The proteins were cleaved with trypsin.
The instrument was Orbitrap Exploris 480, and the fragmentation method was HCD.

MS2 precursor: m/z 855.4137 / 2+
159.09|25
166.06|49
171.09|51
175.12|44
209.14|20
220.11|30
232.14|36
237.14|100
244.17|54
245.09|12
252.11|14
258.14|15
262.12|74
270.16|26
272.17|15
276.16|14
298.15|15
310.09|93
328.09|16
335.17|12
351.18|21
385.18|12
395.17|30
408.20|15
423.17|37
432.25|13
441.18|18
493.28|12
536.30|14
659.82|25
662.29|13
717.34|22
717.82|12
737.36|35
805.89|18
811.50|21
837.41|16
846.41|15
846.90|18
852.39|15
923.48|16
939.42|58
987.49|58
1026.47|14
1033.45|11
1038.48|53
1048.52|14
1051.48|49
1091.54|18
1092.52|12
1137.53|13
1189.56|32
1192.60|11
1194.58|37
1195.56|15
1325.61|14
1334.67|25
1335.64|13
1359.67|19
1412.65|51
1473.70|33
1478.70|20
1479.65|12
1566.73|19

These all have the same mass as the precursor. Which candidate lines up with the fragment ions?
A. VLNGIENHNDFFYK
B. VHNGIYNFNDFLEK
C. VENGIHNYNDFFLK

Best fit: B

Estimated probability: 0.90
Peak identities: 276.16 = y2; 536.30 = y4; 1026.47 = y8; 1189.56 = y9; 1359.67 = y11; 1473.70 = y12; 737.36 = y12++; 805.89 = y13++; 237.14 = b2; 351.18 = b3; 408.20 = b4; 258.14 = y2-H2O; 209.14 = a2; 846.41 = parent-H2O++; 846.90 = parent-NH3++